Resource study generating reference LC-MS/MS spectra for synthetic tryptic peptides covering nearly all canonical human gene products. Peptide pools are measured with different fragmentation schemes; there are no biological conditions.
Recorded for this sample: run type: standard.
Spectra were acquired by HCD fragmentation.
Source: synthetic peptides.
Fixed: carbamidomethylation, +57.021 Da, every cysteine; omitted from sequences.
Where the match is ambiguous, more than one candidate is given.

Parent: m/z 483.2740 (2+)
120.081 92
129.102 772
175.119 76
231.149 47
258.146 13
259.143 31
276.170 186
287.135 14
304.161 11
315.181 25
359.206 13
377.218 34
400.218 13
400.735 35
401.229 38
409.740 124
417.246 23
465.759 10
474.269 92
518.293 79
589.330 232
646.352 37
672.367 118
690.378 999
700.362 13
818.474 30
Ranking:
* FKTATLER (prob. 0.99)
Modified residues: none | Chemical formula: C43H72N12O13 | Precursor mass error: -0.8 ppm | Intensity explained: 71% | Precursor neutral mass: 964.533 Da | Stretches of unproven order: none
Peak labels:
  120.081 imm(F)
  175.119 y1
  259.143 b2-NH3
  276.170 b2
  287.135 y2-NH3
  304.161 y2
  359.206 b3-H2O
  377.218 b3
  400.218 y3-NH3
  400.735 y7-H2O²⁺
  401.229 y7-NH3²⁺
  409.740 y7²⁺
  417.246 y3
  474.269 precursor-H2O²⁺
  518.293 y4
  589.330 y5
  672.367 y6-H2O
  690.378 y6
  818.474 y7